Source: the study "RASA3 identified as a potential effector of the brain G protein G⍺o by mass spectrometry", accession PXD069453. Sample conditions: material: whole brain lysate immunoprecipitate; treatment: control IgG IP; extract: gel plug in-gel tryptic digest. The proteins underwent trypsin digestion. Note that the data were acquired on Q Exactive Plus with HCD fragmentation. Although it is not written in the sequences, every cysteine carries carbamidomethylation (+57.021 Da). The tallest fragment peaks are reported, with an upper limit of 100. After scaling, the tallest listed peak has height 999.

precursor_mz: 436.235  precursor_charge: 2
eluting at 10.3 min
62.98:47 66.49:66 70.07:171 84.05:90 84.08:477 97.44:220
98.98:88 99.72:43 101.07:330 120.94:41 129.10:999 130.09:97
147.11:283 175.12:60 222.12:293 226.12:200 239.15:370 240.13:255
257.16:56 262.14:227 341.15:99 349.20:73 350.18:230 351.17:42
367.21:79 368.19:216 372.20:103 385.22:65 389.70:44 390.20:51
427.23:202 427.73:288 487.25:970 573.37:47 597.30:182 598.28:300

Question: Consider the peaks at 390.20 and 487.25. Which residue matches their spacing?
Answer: It works out to 97.05, which fits proline (P) (residue mass 97.05).

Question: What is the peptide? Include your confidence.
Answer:
1. QKQPQDK (prob. 95%)

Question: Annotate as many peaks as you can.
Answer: 147.11 [y1], 262.14 [y2], 390.20 [y3], 487.25 [y4], 257.16 [b2], 385.22 [b3], 129.10 [y1-H2O], 130.09 [y1-NH3], 597.30 [y5-H2O], 598.28 [y5-NH3], 239.15 [b2-H2O], 240.13 [b2-NH3], 367.21 [b3-H2O], 368.19 [b3-NH3], 101.07 [a1], 427.23 [precursor-H2O 2+], 427.73 [precursor-NH3 2+], 226.12 [int(QP)], 341.15 [int(PQD)], 70.07 [P immonium], 84.05 [Q-NH3 immonium], 84.08 [K-NH3 immonium]